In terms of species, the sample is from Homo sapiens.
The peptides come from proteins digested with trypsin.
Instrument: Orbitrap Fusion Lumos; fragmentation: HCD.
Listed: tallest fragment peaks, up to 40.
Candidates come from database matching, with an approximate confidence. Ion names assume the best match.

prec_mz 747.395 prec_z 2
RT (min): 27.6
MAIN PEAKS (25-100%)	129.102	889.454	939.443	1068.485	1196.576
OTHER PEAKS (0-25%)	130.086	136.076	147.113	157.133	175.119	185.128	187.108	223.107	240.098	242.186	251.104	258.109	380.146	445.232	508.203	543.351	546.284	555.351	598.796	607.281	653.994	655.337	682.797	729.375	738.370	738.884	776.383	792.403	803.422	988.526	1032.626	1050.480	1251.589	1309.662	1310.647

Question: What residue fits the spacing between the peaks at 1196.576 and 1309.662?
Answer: The separation is 113.086, consistent with leucine or isoleucine (L/I) at residue mass 113.084.

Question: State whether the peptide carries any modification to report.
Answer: No, none.

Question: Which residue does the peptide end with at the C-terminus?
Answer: That is arginine (R).

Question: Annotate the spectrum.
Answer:
y1 +R 175.12
y4 +EIE 546.28
y6 +TE 776.38
y7 +Y 939.44
y8 +E 1068.49
y9 +K 1196.58
y9^2 598.80
y10 +I 1309.66
y10^2 655.34
b2 +AL 185.13
b5 +IKE 555.35
y8-18 1050.48
a2 157.13
p-17^2 738.88
internal IK 242.19
Y immonium 136.08

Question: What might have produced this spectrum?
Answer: ALIKEYTEEIER, 0.99

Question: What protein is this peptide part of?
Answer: Kinesin-like protein KIF11 (KIF11, P52732), residues 373 to 384.

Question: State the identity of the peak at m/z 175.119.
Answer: Identity of m/z 175.119: y1 - the last residue (R), charge 1+.

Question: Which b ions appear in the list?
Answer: b2 and b5.

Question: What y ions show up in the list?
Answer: y1, y4, y6, y7, y8, y9 and y10.